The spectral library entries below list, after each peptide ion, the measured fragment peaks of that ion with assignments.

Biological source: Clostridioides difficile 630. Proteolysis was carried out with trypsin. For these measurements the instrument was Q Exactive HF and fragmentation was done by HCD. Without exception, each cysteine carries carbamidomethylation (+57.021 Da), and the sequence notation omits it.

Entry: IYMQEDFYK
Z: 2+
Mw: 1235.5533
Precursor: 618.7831
peak_list:
- [136.076, 100, "imm(Y)"]
- [249.160, 72, "a2"]
- [960.413, 55, "y7"]
- [1123.478, 23, "y8"]
- [277.155, 22, "b2"]
- [829.374, 18, "y6"]
- [701.315, 17, "y5"]
- [457.245, 17, "y3"]
- [812.348, 15, "y6-NH3"]
- [572.271, 12, "y4"]
- [147.113, 11, "y1"]
- [129.102, 11, "y1-H2O"]
- [120.081, 11, "imm(F)"]
- [310.177, 10, "y2"]
- [260.108, 10, "int. MQ"]
- [104.053, 9, "imm(M)"]
- [219.113, 9]
- [267.116, 8]
- [504.176, 8, "int. MQED"]
- [811.360, 8, "y6-H2O"]
- [130.087, 7, "y1-NH3"]
- [392.146, 7, "int. EDF"]
- [373.134, 6, "int. QED"]
- [683.290, 5]
- [651.248, 4]
- [258.109, 4, "int. QE"]
- [503.181, 4]
- [623.248, 4]
- [475.184, 4]
- [520.204, 4, "int. QEDF"]
- [356.109, 4]
- [389.149, 4, "int. MQE"]
- [149.075, 3]
- [101.071, 3, "imm(Q)"]
- [814.310, 3]
- [908.424, 3]
- [667.243, 3]
- [355.125, 3, "int. QED-H2O"]
- [925.378, 3]
- [502.194, 3]
Posterior probability: 99%

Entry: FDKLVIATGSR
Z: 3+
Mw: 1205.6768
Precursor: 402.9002
peak_list:
- [491.258, 100, "y5"]
- [420.221, 86, "y4"]
- [120.081, 67, "imm(F)"]
- [319.173, 51, "y3"]
- [129.103, 50]
- [603.351, 49, "b5"]
- [504.283, 35, "b4"]
- [473.247, 35, "y5-H2O"]
- [175.119, 26, "y1"]
- [391.196, 17, "b3"]
- [486.270, 16, "b4-H2O"]
- [288.179, 16]
- [322.213, 15]
- [147.113, 14]
- [586.334, 14]
- [158.093, 13, "y1-NH3"]
- [130.086, 12]
- [575.356, 12, "a5"]
- [432.246, 12]
- [501.287, 11]
- [302.146, 10, "y3-NH3"]
- [262.152, 10, "y2"]
- [244.130, 10, "b4-NH3++"]
- [226.119, 9]
- [136.076, 9]
- [412.198, 9]
- [490.267, 8]
- [213.160, 8, "int. LV"]
- [185.166, 8, "int. LV-CO"]
- [245.126, 8, "y2-NH3"]
- [357.213, 8, "int. DKL"]
- [233.130, 8]
- [542.335, 8]
- [371.231, 8]
- [183.150, 7]
- [691.373, 7]
- [716.432, 7, "b6"]
- [210.614, 7, "y4++"]
- [430.207, 7]
- [265.669, 6]
Posterior probability: 99%

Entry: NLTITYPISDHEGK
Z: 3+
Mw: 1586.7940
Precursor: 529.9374
peak_list:
- [882.434, 100, "y8"]
- [200.140, 98, "a2"]
- [187.144, 67, "int. LT-CO"]
- [441.720, 51, "y8++"]
- [136.076, 44, "imm(Y)"]
- [672.294, 43, "y6"]
- [215.139, 35, "int. LT"]
- [129.103, 31, "y1-H2O"]
- [183.113, 28]
- [237.123, 28]
- [644.378, 28]
- [228.135, 27, "b2"]
- [298.178, 24, "int. PIS"]
- [470.238, 24, "y4"]
- [1146.536, 21, "y10"]
- [155.118, 21]
- [183.149, 20]
- [311.173, 18, "b3-H2O"]
- [679.310, 17, "int. PISDHE"]
- [785.378, 16, "y7"]
- [316.189, 15, "int. TIT"]
- [1045.502, 14, "y9"]
- [864.420, 13, "y8-H2O"]
- [197.129, 11, "int. LT-H2O"]
- [169.133, 10]
- [727.362, 10]
- [654.290, 10, "y6-H2O"]
- [523.254, 9, "y9++"]
- [204.134, 9, "y2"]
- [120.081, 9]
- [688.366, 9, "b6-H2O"]
- [469.169, 8, "int. SDHE"]
- [550.261, 8, "int. PISDH"]
- [101.071, 8]
- [757.464, 8]
- [497.271, 8]
- [626.315, 8]
- [141.102, 8]
- [211.108, 7, "b2-NH3"]
- [709.354, 7]
Posterior probability: 99%

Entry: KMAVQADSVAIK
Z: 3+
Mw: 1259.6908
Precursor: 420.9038
peak_list:
- [201.124, 100]
- [129.103, 93, "y1-H2O"]
- [120.081, 75]
- [147.113, 72, "y1"]
- [269.106, 60]
- [110.072, 56]
- [430.247, 46, "b4"]
- [136.076, 43]
- [130.087, 42, "y1-NH3"]
- [447.276, 38]
- [331.234, 37, "y3"]
- [258.145, 37, "int. SVA"]
- [517.335, 34, "y5"]
- [335.193, 33]
- [513.231, 31]
- [612.339, 29]
- [648.284, 29]
- [211.892, 29]
- [260.197, 28, "y2"]
- [101.072, 27, "imm(Q)"]
- [611.338, 27, "b6-H2O"]
- [632.361, 26, "y6"]
- [331.178, 26, "b3"]
- [703.401, 22, "y7"]
- [149.023, 15]
- [157.134, 13]
- [373.173, 13, "int. ADSV"]
- [193.108, 11]
- [514.225, 11]
- [229.119, 11]
- [201.630, 11]
- [143.118, 11]
- [183.150, 11]
- [249.162, 9]
- [234.145, 9]
- [519.239, 9]
- [541.284, 9, "b5-NH3"]
- [630.271, 9]
- [102.056, 8]
- [155.118, 8]
Posterior probability: 99%

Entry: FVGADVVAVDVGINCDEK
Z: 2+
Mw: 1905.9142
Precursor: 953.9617
peak_list:
- [1219.563, 100, "y11"]
- [219.150, 75, "a2"]
- [1049.458, 75, "y9"]
- [835.363, 73, "y7"]
- [120.081, 71, "imm(F)"]
- [934.433, 68, "y8"]
- [343.161, 67, "int. VGAD"]
- [1148.536, 64, "y10"]
- [1318.633, 58, "y12"]
- [665.257, 55, "y5"]
- [490.228, 49, "b5"]
- [247.144, 49, "b2"]
- [936.429, 42]
- [304.166, 38, "b3"]
- [589.299, 36, "b6"]
- [442.231, 32]
- [551.213, 27, "y4"]
- [1319.619, 26]
- [544.280, 26]
- [129.103, 25, "y1-H2O"]
- [244.093, 23, "int. GAD"]
- [472.221, 22, "b5-H2O"]
- [136.075, 20]
- [414.238, 14]
- [401.167, 13]
- [945.015, 13]
- [514.256, 13]
- [305.998, 13]
- [315.167, 12]
- [778.337, 12, "y6"]
- [385.208, 11, "int. ADVV"]
- [571.281, 11]
- [147.113, 11, "y1"]
- [932.530, 11]
- [444.222, 11]
- [660.348, 11]
- [561.299, 10, "a6"]
- [375.207, 9, "b4"]
- [347.209, 9, "a4"]
- [1532.742, 9, "y14"]
Posterior probability: 99%